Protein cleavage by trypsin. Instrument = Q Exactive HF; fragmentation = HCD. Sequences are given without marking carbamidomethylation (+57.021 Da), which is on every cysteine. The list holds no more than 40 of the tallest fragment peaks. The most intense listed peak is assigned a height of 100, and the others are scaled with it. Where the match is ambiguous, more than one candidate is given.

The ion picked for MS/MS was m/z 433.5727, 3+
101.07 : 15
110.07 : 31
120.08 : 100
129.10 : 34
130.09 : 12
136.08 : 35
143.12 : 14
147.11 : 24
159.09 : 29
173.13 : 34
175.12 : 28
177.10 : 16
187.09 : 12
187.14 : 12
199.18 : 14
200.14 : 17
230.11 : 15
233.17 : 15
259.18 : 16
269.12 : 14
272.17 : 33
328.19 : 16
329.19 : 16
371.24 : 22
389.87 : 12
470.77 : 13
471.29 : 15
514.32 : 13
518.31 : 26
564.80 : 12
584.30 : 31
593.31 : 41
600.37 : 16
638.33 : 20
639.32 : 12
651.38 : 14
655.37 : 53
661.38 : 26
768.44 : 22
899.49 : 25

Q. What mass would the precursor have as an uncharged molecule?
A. 1297.696 Da, i.e. (m/z − 1.00728) × 3.

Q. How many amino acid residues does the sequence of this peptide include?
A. 11 residues in total.

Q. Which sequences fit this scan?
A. LGTQMIHFVPR 99%

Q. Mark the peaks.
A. immonium F = 120.08, y5+ = 655.37, y10++ = 593.31, y2+ = 272.17, y10-H2O++ = 584.30, immonium H = 110.07, y1+ = 175.12, y4+ = 518.31, y7+ = 899.49, y3+ = 371.24, y6+ = 768.44, y5++ = 328.19, immonium Q = 101.07, internal TQ = 230.11, a2+ = 143.12, y9++ = 564.80

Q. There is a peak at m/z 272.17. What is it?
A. You are looking at y2+ at m/z 272.17, which corresponds to the last 2 residues (PR), charge 1+.

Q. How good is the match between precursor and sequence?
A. Calculated m/z 433.5728 implies an error of -0.2 ppm.

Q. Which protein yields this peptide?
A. Nitrogenase iron protein (nifH, A0A944MG51, Candidatus Thiodiazotropha), residues 204 to 214.